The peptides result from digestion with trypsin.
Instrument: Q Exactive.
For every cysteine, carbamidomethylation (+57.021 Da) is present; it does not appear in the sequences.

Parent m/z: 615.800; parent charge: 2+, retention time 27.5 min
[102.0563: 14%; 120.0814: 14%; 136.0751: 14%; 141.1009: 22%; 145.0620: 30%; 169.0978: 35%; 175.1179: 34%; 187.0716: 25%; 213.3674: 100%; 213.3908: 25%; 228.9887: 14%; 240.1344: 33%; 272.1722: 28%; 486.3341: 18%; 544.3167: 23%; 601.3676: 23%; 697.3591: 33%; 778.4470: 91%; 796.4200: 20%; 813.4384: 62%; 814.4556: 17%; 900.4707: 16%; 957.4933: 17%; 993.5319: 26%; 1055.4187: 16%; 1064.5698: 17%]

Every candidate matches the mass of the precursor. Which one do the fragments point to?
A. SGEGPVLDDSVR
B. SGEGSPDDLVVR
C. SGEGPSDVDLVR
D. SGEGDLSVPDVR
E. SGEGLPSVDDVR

Answer: B (SGEGSPDDLVVR).

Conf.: 99%
Annotation: 145.0620: b2 | 175.1179: y1 | 486.3341: y4 | 601.3676: y5 | 796.4200: y7-NH3 | 813.4384: y7 | 900.4707: y8 | 957.4933: y9